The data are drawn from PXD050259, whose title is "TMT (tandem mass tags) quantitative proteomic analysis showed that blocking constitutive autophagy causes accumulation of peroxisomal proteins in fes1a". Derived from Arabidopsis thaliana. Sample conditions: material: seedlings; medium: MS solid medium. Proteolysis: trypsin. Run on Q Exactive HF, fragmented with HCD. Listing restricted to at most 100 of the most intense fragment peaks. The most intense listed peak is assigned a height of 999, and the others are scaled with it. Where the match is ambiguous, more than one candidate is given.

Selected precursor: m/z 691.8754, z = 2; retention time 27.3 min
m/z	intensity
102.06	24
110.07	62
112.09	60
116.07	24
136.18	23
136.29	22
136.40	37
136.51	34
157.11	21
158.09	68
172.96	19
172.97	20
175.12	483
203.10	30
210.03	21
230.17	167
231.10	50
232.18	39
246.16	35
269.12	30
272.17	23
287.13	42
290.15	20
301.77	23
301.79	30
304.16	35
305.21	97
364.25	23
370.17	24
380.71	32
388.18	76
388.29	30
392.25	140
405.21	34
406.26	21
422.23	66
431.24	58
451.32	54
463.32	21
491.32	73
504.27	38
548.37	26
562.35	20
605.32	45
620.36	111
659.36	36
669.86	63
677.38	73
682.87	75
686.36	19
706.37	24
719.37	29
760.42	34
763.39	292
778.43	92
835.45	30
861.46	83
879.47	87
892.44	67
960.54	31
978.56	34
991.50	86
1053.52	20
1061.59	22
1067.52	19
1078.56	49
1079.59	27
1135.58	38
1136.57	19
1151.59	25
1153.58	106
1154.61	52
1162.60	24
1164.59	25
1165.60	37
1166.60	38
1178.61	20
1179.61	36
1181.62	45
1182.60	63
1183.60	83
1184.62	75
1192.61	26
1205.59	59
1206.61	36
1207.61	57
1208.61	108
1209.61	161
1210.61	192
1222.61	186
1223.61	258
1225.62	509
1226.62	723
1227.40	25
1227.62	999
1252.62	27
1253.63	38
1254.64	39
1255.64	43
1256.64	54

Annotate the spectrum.
- y1, 175.12
- y2, 304.16
- y3, 405.21
- y4, 504.27
- y5, 605.32
- y6, 706.37
- y7, 763.39
- y8, 892.44
- y9, 991.50
- b1, 392.25
- b2, 491.32
- b3, 620.36
- b4, 677.38
- b5, 778.43
- b6, 879.47
- b8, 1079.59
- y1-18, 157.11
- y1-17, 158.09
- y2-17, 287.13
- y3-17, 388.18
- b5-18, 760.42
- b6-18, 861.46
- b7-18, 960.54
- b8-18, 1061.59
- a1, 364.25
- a2, 463.32
- precursor-18^2, 682.87
- imm(E), 102.06
- imm(R-17), 112.09
- tag ion, 305.21

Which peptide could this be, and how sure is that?
[+304.2071]-SVEGTTVTER
Confidence: almost certain

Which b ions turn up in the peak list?
b1, b2, b3, b4, b5, b6 and b8.